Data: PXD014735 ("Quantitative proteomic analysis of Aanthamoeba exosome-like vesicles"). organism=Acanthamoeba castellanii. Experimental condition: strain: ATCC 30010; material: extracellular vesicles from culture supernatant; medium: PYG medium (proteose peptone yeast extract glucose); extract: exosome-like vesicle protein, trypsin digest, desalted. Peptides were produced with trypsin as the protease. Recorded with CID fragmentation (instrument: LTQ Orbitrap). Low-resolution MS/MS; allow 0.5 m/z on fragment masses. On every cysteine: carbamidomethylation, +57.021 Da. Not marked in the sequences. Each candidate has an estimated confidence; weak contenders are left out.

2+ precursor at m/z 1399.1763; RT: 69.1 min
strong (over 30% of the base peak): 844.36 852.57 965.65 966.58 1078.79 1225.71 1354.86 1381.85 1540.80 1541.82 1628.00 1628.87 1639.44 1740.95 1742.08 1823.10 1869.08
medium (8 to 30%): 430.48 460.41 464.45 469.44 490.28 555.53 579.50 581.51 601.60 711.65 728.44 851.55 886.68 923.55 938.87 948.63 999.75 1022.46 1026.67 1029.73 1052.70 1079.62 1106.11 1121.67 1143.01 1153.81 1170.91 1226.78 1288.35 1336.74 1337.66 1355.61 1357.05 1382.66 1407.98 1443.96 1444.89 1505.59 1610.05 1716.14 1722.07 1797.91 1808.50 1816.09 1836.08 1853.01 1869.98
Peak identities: y4 (460.41); y7 +EFD (851.55); y8 +N (965.65); y9 +L (1078.79); y10 +F (1225.71); y11 +E (1354.86); y12 +W (1540.80); y13 +S (1628.00); y14 +L (1740.95); y15 +Q (1869.08); b7 (711.65); b11 (1170.91); b13 +SW (1443.96); y8-NH3 (948.63); y11-H2O (1336.74); b6-H2O (579.50); b11-NH3 (1153.81); b16-NH3 (1816.09); a10 (1029.73); y8 isotope (966.58); y9 isotope (1079.62); y10 isotope (1226.78); y11-H2O isotope (1337.66); b13 isotope (1444.89); y12 isotope (1541.82); y13 isotope (1628.87); y14 isotope (1742.08); y15 isotope (1869.98)
Peptide: VPLDATNAFQLSWEFLNEFDDVAR (90%)
PTMs: none; Elemental formula: C128H185N31O40; Calculated monoisotopic mass: 2796.3395 Da; Precursor mass error: -0.5 ppm; Cleavages seen: 11 of 23; Protein: Inosineuridine preferring nucleoside hydrolase family protein (ACA1_101060, L8GG65); Protein positions: 222-245; Peptide ends: one end was not made by the enzyme